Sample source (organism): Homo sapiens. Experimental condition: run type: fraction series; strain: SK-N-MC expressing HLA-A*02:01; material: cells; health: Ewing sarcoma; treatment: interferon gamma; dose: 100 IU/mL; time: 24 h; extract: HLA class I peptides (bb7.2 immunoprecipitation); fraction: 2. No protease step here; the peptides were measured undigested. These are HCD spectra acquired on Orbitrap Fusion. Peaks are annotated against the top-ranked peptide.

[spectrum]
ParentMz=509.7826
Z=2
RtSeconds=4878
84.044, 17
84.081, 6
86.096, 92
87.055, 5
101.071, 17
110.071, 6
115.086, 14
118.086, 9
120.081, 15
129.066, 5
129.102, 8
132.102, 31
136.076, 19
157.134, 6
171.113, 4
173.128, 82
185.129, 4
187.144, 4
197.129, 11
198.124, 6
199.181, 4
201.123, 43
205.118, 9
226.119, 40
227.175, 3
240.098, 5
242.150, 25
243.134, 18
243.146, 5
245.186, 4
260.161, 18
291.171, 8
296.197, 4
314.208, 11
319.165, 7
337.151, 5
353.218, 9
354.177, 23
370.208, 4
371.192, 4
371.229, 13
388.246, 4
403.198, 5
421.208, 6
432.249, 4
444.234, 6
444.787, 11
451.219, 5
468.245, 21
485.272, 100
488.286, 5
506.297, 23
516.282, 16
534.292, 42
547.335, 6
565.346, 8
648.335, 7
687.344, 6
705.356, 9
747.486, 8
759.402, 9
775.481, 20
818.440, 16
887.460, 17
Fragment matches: 132.102 is y1, 260.161 is y2, 485.272 is y4, 648.335 is y5, 705.356 is y6, 818.440 is y7, 201.123 is b2, 314.208 is b3, 371.229 is b4, 534.292 is b5, 759.402 is b7, 887.460 is b8, 242.150 is y2-H2O, 243.134 is y2-NH3, 370.208 is y3-H2O, 371.192 is y3-NH3, 468.245 is y4-NH3, 296.197 is b3-H2O, 353.218 is b4-H2O, 516.282 is b5-H2O, 173.128 is a2, 506.297 is a5, 171.113 is int(LG), 198.124 is int(PQ-CO), 199.181 is int(LL-CO), 226.119 is int(PQ), 227.175 is int(LL), 354.177 is int(PQQ), 84.044 is Imm-Q-NH3, 86.096 is Imm-L/I, 101.071 is Imm-Q, 136.076 is Imm-Y
Peptide call: SLLGYPQQI
How sure: almost certain
Chemical formula: C47H75N11O14
Precursor error: +1.1 ppm
Share of listed intensity explained: 76%
Backbone bonds with an ion: 6 of 8
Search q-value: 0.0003
Measured neutral mass: 1017.551 Da
Order not fixed by the main ion series: S1-L2, P6-Q7